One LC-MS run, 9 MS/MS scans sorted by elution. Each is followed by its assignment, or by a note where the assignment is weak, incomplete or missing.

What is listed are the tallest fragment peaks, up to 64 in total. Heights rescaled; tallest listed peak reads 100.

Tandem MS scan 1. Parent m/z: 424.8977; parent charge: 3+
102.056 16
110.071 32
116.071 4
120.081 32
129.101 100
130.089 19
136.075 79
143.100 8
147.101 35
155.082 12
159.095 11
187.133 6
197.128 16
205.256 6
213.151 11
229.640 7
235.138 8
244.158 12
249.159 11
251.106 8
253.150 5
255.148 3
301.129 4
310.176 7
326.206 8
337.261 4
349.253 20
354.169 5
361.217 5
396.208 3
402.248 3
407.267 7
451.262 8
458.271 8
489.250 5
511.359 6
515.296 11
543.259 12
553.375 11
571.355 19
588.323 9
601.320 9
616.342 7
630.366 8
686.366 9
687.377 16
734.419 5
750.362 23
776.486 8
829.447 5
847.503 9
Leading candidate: HYIEITGPVSR isolated at M+1 [probable]
Calculated monoisotopic mass: 1270.6670 Da
Matched peaks:
102.056 16 imm E
110.071 32 imm H
116.071 4 unassigned
120.081 32 unassigned
129.101 100 unassigned
130.089 19 unassigned
136.075 79 imm Y
143.100 8 unassigned
147.101 35 unassigned
155.082 12 unassigned
159.095 11 unassigned
187.133 6 unassigned
197.128 16 unassigned
205.256 6 unassigned
213.151 11 unassigned
229.640 7 y4(2+)
235.138 8 unassigned
244.158 12 unassigned
249.159 11 unassigned
251.106 8 unassigned
253.150 5 unassigned
255.148 3 unassigned
301.129 4 b2
310.176 7 unassigned
326.206 8 unassigned
337.261 4 unassigned
349.253 20 unassigned
354.169 5 unassigned
361.217 5 y3
396.208 3 b3-H2O
402.248 3 unassigned
407.267 7 unassigned
451.262 8 unassigned
458.271 8 y4
489.250 5 unassigned
511.359 6 unassigned
515.296 11 y5
543.259 12 b4
553.375 11 unassigned
571.355 19 unassigned
588.323 9 unassigned
601.320 9 unassigned
616.342 7 y6
630.366 8 unassigned
686.366 9 unassigned
687.377 16 unassigned
734.419 5 unassigned
750.362 23 unassigned
776.486 8 unassigned
829.447 5 unassigned
847.503 9 unassigned

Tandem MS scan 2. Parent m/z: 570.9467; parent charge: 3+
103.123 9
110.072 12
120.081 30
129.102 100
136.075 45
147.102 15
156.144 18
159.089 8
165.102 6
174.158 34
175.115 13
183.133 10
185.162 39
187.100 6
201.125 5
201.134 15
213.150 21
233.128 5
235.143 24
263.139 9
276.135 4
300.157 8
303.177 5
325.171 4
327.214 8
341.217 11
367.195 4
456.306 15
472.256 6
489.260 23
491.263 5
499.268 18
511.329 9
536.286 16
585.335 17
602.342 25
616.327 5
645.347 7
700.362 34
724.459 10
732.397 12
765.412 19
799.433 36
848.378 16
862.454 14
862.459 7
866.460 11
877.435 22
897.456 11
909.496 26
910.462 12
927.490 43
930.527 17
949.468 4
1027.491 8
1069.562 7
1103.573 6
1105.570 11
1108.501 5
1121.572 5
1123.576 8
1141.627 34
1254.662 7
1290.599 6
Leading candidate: YGAKPEDSPYLWQR isolated at M+1 [probable]
Calculated monoisotopic mass: 1708.8209 Da
Matched peaks:
103.123 9 unassigned
110.072 12 unassigned
120.081 30 unassigned
129.102 100 unassigned
136.075 45 imm Y
147.102 15 unassigned
156.144 18 unassigned
159.089 8 imm W
165.102 6 unassigned
174.158 34 unassigned
175.115 13 unassigned
183.133 10 unassigned
185.162 39 unassigned
187.100 6 unassigned
201.125 5 unassigned
201.134 15 unassigned
213.150 21 unassigned
233.128 5 unassigned
235.143 24 unassigned
263.139 9 unassigned
276.135 4 unassigned
300.157 8 unassigned
303.177 5 y2
325.171 4 unassigned
327.214 8 unassigned
341.217 11 unassigned
367.195 4 unassigned
456.306 15 unassigned
472.256 6 unassigned
489.260 23 y3
491.263 5 unassigned
499.268 18 b5-H2O
511.329 9 unassigned
536.286 16 unassigned
585.335 17 unassigned
602.342 25 y4
616.327 5 unassigned
645.347 7 unassigned
700.362 34 unassigned
724.459 10 unassigned
732.397 12 unassigned
765.412 19 y5
799.433 36 unassigned
848.378 16 b8
862.454 14 unassigned
862.459 7 y6
866.460 11 unassigned
877.435 22 unassigned
897.456 11 unassigned
909.496 26 unassigned
910.462 12 unassigned
927.490 43 unassigned
930.527 17 unassigned
949.468 4 unassigned
1027.491 8 unassigned
1069.562 7 unassigned
1103.573 6 unassigned
1105.570 11 unassigned
1108.501 5 b10
1121.572 5 unassigned
1123.576 8 unassigned
1141.627 34 unassigned
1254.662 7 unassigned
1290.599 6 y10

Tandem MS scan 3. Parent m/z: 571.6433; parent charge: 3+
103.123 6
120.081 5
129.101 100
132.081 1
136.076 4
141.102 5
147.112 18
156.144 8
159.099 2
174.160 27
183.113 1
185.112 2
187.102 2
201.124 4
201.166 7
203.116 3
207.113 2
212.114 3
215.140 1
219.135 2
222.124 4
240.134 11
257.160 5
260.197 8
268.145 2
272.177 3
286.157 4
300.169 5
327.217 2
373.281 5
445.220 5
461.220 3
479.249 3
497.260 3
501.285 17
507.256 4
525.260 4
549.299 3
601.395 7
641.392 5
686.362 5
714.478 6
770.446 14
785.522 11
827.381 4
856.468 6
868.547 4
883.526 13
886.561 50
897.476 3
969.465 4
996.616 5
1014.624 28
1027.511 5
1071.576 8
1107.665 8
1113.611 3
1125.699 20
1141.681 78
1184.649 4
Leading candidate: IWEVATGVAVHSVSTR isolated at M+1 [favoured]
Matched peaks:
103.123 6 unassigned
120.081 5 unassigned
129.101 100 unassigned
132.081 1 unassigned
136.076 4 unassigned
141.102 5 unassigned
147.112 18 unassigned
156.144 8 unassigned
159.099 2 unassigned
174.160 27 unassigned
183.113 1 unassigned
185.112 2 unassigned
187.102 2 unassigned
201.124 4 unassigned
201.166 7 unassigned
203.116 3 unassigned
207.113 2 unassigned
212.114 3 unassigned
215.140 1 unassigned
219.135 2 unassigned
222.124 4 unassigned
240.134 11 unassigned
257.160 5 unassigned
260.197 8 unassigned
268.145 2 unassigned
272.177 3 a2
286.157 4 unassigned
300.169 5 b2
327.217 2 unassigned
373.281 5 unassigned
445.220 5 unassigned
461.220 3 unassigned
479.249 3 unassigned
497.260 3 unassigned
501.285 17 unassigned
507.256 4 unassigned
525.260 4 unassigned
549.299 3 y5
601.395 7 unassigned
641.392 5 unassigned
686.362 5 y6
714.478 6 unassigned
770.446 14 unassigned
785.522 11 unassigned
827.381 4 unassigned
856.468 6 b8
868.547 4 unassigned
883.526 13 unassigned
886.561 50 unassigned
897.476 3 unassigned
969.465 4 unassigned
996.616 5 unassigned
1014.624 28 unassigned
1027.511 5 unassigned
1071.576 8 unassigned
1107.665 8 unassigned
1113.611 3 y11
1125.699 20 unassigned
1141.681 78 unassigned
1184.649 4 y12

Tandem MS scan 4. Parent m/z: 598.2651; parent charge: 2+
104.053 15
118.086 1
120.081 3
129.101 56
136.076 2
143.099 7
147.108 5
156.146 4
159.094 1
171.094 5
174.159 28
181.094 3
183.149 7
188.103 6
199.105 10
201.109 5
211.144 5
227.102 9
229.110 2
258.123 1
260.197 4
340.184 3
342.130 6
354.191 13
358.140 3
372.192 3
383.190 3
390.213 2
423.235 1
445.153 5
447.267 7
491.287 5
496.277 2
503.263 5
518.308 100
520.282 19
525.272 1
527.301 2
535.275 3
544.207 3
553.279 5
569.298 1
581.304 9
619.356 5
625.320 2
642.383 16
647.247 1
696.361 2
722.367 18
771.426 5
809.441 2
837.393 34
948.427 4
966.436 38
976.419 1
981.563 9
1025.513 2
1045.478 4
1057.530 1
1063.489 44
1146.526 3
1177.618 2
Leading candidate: MPEDCVPTFR isolated at M+1 [probable]
Calculated monoisotopic mass: 1193.5209 Da
Matched peaks:
104.053 15 imm M
118.086 1 unassigned
120.081 3 imm F
129.101 56 unassigned
136.076 2 unassigned
143.099 7 unassigned
147.108 5 unassigned
156.146 4 unassigned
159.094 1 unassigned
171.094 5 unassigned
174.159 28 unassigned
181.094 3 unassigned
183.149 7 unassigned
188.103 6 unassigned
199.105 10 unassigned
201.109 5 a2
211.144 5 unassigned
227.102 9 unassigned
229.110 2 unassigned
258.123 1 unassigned
260.197 4 unassigned
340.184 3 unassigned
342.130 6 int PED
354.191 13 unassigned
358.140 3 b3
372.192 3 unassigned
383.190 3 unassigned
390.213 2 unassigned
423.235 1 y3
445.153 5 unassigned
447.267 7 unassigned
491.287 5 unassigned
496.277 2 unassigned
503.263 5 y4-NH3
518.308 100 unassigned
520.282 19 unassigned
525.272 1 unassigned
527.301 2 unassigned
535.275 3 unassigned
544.207 3 int PEDCV
553.279 5 unassigned
569.298 1 unassigned
581.304 9 unassigned
619.356 5 y5
625.320 2 unassigned
642.383 16 unassigned
647.247 1 unassigned
696.361 2 unassigned
722.367 18 y6
771.426 5 unassigned
809.441 2 unassigned
837.393 34 y7
948.427 4 y8-H2O
966.436 38 y8
976.419 1 unassigned
981.563 9 unassigned
1025.513 2 unassigned
1045.478 4 y9-H2O
1057.530 1 unassigned
1063.489 44 y9
1146.526 3 unassigned
1177.618 2 unassigned

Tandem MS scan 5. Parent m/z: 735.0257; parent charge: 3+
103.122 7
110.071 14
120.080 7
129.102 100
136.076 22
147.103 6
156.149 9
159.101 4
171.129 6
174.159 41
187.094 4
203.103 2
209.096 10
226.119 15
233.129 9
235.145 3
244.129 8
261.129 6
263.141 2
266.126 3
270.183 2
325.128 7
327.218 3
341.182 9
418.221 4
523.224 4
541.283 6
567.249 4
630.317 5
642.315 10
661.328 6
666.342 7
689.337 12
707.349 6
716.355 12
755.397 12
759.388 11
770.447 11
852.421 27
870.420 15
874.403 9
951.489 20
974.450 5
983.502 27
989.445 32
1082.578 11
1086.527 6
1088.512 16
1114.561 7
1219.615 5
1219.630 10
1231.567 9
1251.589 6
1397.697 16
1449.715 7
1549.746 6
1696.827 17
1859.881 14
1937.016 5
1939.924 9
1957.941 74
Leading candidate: DKPYFDSQHVIDISHGWR isolated at M+3 [secure]
Calculated monoisotopic mass: 2199.0498 Da
Matched peaks:
103.122 7 unassigned
110.071 14 imm H
120.080 7 imm F
129.102 100 unassigned
136.076 22 imm Y
147.103 6 unassigned
156.149 9 unassigned
159.101 4 unassigned
171.129 6 unassigned
174.159 41 unassigned
187.094 4 unassigned
203.103 2 unassigned
209.096 10 unassigned
226.119 15 b2-H2O
233.129 9 unassigned
235.145 3 unassigned
244.129 8 b2
261.129 6 unassigned
263.141 2 unassigned
266.126 3 unassigned
270.183 2 unassigned
325.128 7 unassigned
327.218 3 unassigned
341.182 9 b3
418.221 4 y3
523.224 4 unassigned
541.283 6 unassigned
567.249 4 unassigned
630.317 5 unassigned
642.315 10 y5
661.328 6 unassigned
666.342 7 unassigned
689.337 12 unassigned
707.349 6 unassigned
716.355 12 unassigned
755.397 12 y6
759.388 11 unassigned
770.447 11 unassigned
852.421 27 y7-H2O
870.420 15 y7
874.403 9 unassigned
951.489 20 unassigned
974.450 5 unassigned
983.502 27 y8
989.445 32 unassigned
1082.578 11 y9
1086.527 6 unassigned
1088.512 16 unassigned
1114.561 7 unassigned
1219.615 5 unassigned
1219.630 10 y10
1231.567 9 unassigned
1251.589 6 unassigned
1397.697 16 unassigned
1449.715 7 unassigned
1549.746 6 y13
1696.827 17 y14
1859.881 14 y15
1937.016 5 unassigned
1939.924 9 y16-NH3
1957.941 74 unassigned

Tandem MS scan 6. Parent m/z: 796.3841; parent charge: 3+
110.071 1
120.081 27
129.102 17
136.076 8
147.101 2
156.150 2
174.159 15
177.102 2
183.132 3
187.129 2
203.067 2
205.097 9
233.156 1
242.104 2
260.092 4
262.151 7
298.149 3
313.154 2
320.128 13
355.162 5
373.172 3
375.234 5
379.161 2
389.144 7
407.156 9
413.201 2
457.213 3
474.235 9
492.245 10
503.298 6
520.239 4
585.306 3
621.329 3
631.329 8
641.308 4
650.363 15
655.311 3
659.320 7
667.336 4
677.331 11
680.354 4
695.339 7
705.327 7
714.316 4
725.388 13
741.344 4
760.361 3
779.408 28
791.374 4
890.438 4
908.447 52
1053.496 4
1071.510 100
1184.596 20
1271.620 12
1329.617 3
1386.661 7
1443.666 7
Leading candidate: MAEGLHRFGDSLYEEFQISR isolated at M+2 [secure]
Calculated monoisotopic mass: 2384.1219 Da
Matched peaks:
110.071 1 imm H
120.081 27 imm F
129.102 17 unassigned
136.076 8 imm Y
147.101 2 unassigned
156.150 2 unassigned
174.159 15 unassigned
177.102 2 int FG-CO
183.132 3 unassigned
187.129 2 unassigned
203.067 2 int DS
205.097 9 int FG
233.156 1 unassigned
242.104 2 unassigned
260.092 4 unassigned
262.151 7 y2
298.149 3 unassigned
313.154 2 unassigned
320.128 13 unassigned
355.162 5 unassigned
373.172 3 int GDSL
375.234 5 y3
379.161 2 unassigned
389.144 7 b4
407.156 9 int FGDS
413.201 2 unassigned
457.213 3 unassigned
474.235 9 unassigned
492.245 10 unassigned
503.298 6 y4
520.239 4 unassigned
585.306 3 unassigned
621.329 3 unassigned
631.329 8 unassigned
641.308 4 unassigned
650.363 15 y5
655.311 3 unassigned
659.320 7 unassigned
667.336 4 unassigned
677.331 11 unassigned
680.354 4 unassigned
695.339 7 unassigned
705.327 7 unassigned
714.316 4 unassigned
725.388 13 unassigned
741.344 4 unassigned
760.361 3 unassigned
779.408 28 y6
791.374 4 unassigned
890.438 4 y7-H2O
908.447 52 y7
1053.496 4 y8-H2O
1071.510 100 y8
1184.596 20 y9
1271.620 12 y10
1329.617 3 unassigned
1386.661 7 y11
1443.666 7 y12

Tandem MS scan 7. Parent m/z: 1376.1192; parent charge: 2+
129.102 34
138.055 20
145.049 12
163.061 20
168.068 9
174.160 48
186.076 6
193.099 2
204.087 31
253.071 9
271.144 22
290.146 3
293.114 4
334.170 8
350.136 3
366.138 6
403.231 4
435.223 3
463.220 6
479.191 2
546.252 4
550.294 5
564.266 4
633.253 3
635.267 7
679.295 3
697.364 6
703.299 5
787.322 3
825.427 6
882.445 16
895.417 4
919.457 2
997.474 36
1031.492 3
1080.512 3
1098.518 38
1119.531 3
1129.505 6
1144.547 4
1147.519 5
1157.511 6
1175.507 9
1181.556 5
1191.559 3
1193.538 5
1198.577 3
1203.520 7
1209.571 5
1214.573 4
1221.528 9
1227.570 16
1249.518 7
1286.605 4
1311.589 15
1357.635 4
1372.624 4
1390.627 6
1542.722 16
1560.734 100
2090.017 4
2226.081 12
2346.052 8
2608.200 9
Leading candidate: GNNDDNEYLRLGYETN(deam)GGAFFLDR [probable]
Calculated monoisotopic mass: 2750.2209 Da | Error: +1.1 ppm
Matched peaks:
129.102 34 unassigned
138.055 20 unassigned
145.049 12 unassigned
163.061 20 unassigned
168.068 9 unassigned
174.160 48 unassigned
186.076 6 unassigned
193.099 2 unassigned
204.087 31 unassigned
253.071 9 unassigned
271.144 22 unassigned
290.146 3 y2
293.114 4 unassigned
334.170 8 unassigned
350.136 3 int GYE
366.138 6 unassigned
403.231 4 y3
435.223 3 unassigned
463.220 6 int LGYE
479.191 2 unassigned
546.252 4 unassigned
550.294 5 y4
564.266 4 unassigned
633.253 3 unassigned
635.267 7 unassigned
679.295 3 unassigned
697.364 6 y5
703.299 5 unassigned
787.322 3 unassigned
825.427 6 y7
882.445 16 y8
895.417 4 unassigned
919.457 2 unassigned
997.474 36 y9
1031.492 3 unassigned
1080.512 3 y10-H2O
1098.518 38 y10
1119.531 3 unassigned
1129.505 6 unassigned
1144.547 4 unassigned
1147.519 5 unassigned
1157.511 6 unassigned
1175.507 9 unassigned
1181.556 5 unassigned
1191.559 3 unassigned
1193.538 5 unassigned
1198.577 3 unassigned
1203.520 7 unassigned
1209.571 5 unassigned
1214.573 4 unassigned
1221.528 9 unassigned
1227.570 16 y11
1249.518 7 unassigned
1286.605 4 unassigned
1311.589 15 unassigned
1357.635 4 unassigned
1372.624 4 y12-H2O
1390.627 6 y12
1542.722 16 y14-H2O
1560.734 100 y14
2090.017 4 unassigned
2226.081 12 unassigned
2346.052 8 unassigned
2608.200 9 unassigned

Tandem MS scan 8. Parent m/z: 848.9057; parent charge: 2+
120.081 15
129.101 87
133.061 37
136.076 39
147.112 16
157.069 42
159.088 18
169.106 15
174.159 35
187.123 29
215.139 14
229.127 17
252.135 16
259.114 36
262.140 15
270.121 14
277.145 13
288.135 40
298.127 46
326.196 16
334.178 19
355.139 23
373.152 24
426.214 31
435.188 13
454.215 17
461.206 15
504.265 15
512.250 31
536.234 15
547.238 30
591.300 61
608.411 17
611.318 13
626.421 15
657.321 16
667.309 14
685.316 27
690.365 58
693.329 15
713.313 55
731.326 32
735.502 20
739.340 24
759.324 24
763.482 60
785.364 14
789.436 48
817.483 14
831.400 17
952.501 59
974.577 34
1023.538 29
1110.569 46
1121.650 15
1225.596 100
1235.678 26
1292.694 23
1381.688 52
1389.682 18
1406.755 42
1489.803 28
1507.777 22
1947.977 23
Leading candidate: EWGVDSAYVVSELDK [secure]
Calculated monoisotopic mass: 1695.7992 Da | Error: -1.4 ppm
Matched peaks:
120.081 15 unassigned
129.101 87 y1-H2O
133.061 37 unassigned
136.076 39 imm Y
147.112 16 y1
157.069 42 unassigned
159.088 18 unassigned
169.106 15 unassigned
174.159 35 unassigned
187.123 29 unassigned
215.139 14 unassigned
229.127 17 unassigned
252.135 16 unassigned
259.114 36 unassigned
262.140 15 y2
270.121 14 unassigned
277.145 13 unassigned
288.135 40 a2
298.127 46 unassigned
326.196 16 unassigned
334.178 19 int AYV
355.139 23 b3-H2O
373.152 24 b3
426.214 31 unassigned
435.188 13 unassigned
454.215 17 unassigned
461.206 15 unassigned
504.265 15 y4
512.250 31 unassigned
536.234 15 unassigned
547.238 30 unassigned
591.300 61 y5
608.411 17 unassigned
611.318 13 unassigned
626.421 15 unassigned
657.321 16 unassigned
667.309 14 unassigned
685.316 27 unassigned
690.365 58 y6
693.329 15 unassigned
713.313 55 unassigned
731.326 32 unassigned
735.502 20 unassigned
739.340 24 unassigned
759.324 24 unassigned
763.482 60 unassigned
785.364 14 unassigned
789.436 48 y7
817.483 14 unassigned
831.400 17 unassigned
952.501 59 y8
974.577 34 unassigned
1023.538 29 y9
1110.569 46 y10
1121.650 15 unassigned
1225.596 100 y11
1235.678 26 unassigned
1292.694 23 unassigned
1381.688 52 y13
1389.682 18 unassigned
1406.755 42 unassigned
1489.803 28 unassigned
1507.777 22 unassigned
1947.977 23 unassigned

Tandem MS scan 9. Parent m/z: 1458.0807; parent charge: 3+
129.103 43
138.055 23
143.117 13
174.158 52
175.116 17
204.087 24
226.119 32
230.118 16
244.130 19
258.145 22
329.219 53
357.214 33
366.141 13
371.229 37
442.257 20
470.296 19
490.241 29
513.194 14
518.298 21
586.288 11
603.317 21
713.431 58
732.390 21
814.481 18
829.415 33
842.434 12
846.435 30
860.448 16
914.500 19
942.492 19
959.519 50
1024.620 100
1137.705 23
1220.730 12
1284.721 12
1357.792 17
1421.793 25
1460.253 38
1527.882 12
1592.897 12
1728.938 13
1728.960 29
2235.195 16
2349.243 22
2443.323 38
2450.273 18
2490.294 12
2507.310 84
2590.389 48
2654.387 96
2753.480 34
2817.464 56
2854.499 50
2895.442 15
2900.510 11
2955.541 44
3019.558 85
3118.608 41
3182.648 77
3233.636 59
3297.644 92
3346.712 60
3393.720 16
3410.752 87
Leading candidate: VSGILFDNIIDYTTYFGTNTEYIHGIHM(ox)LPLTPASGLIR isolated at M+3 [secure]
Calculated monoisotopic mass: 4368.2140 Da
Matched peaks:
129.103 43 unassigned
138.055 23 unassigned
143.117 13 unassigned
174.158 52 unassigned
175.116 17 y1
204.087 24 unassigned
226.119 32 b3-H2O
230.118 16 unassigned
244.130 19 b3
258.145 22 int SGI
329.219 53 a4
357.214 33 b4
366.141 13 unassigned
371.229 37 int SGIL
442.257 20 unassigned
470.296 19 b5
490.241 29 unassigned
513.194 14 unassigned
518.298 21 unassigned
586.288 11 unassigned
603.317 21 unassigned
713.431 58 y7
732.390 21 b7
814.481 18 y8
829.415 33 b8-NH3
842.434 12 unassigned
846.435 30 b8
860.448 16 unassigned
914.500 19 unassigned
942.492 19 b9-NH3
959.519 50 b9
1024.620 100 y10
1137.705 23 y11
1220.730 12 y12-CH4SO
1284.721 12 y12
1357.792 17 y13-CH4SO
1421.793 25 y13
1460.253 38 unassigned
1527.882 12 unassigned
1592.897 12 unassigned
1728.938 13 unassigned
1728.960 29 y16
2235.195 16 y20
2349.243 22 y21
2443.323 38 y23-CH4SO
2450.273 18 y22
2490.294 12 y23-NH3
2507.310 84 y23
2590.389 48 y24-CH4SO
2654.387 96 y24
2753.480 34 unassigned
2817.464 56 y25
2854.499 50 y26-CH4SO
2895.442 15 unassigned
2900.510 11 y26-H2O
2955.541 44 y27-CH4SO
3019.558 85 y27
3118.608 41 y28-CH4SO
3182.648 77 y28
3233.636 59 y29-CH4SO
3297.644 92 y29
3346.712 60 y30-CH4SO
3393.720 16 y30-NH3
3410.752 87 y30

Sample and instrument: Proteolysis was carried out with trypsin.